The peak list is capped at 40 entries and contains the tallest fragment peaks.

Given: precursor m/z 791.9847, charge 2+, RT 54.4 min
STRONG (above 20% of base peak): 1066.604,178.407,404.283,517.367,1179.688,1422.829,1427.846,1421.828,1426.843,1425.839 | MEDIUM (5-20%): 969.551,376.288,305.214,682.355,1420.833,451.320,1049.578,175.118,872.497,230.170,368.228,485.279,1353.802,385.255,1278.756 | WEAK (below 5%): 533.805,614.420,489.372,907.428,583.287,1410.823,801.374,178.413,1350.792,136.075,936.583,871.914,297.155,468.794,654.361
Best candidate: [+304.2071]-VLPPPAGYVPIR
Match confidence: firm, 99%
Explained intensity: 58%; Bond coverage: 7 of 11; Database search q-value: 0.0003; Taxon: Homo sapiens
Annotation: y1 at 175.118 | y3 at 385.255 | y8 at 872.497 | y9 at 969.551 | y9²⁺ at 485.279 | y10 at 1066.604 | y10²⁺ at 533.805 | y11 at 1179.688 | b1 at 404.283 | b2 at 517.367 | b3 at 614.420 | b7 at 936.583 | y3-NH3 at 368.228 | y10-NH3 at 1049.578 | a1 at 376.288 | a2 at 489.372 | int. PPPAGY at 583.287 | immonium Y at 136.075 | cleaved tag at 305.214

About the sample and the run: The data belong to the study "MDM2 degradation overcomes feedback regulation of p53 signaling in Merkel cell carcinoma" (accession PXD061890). Sampled organism(s): Homo sapiens. enzyme=trypsin. Run on Orbitrap Fusion Lumos, fragmented with HCD.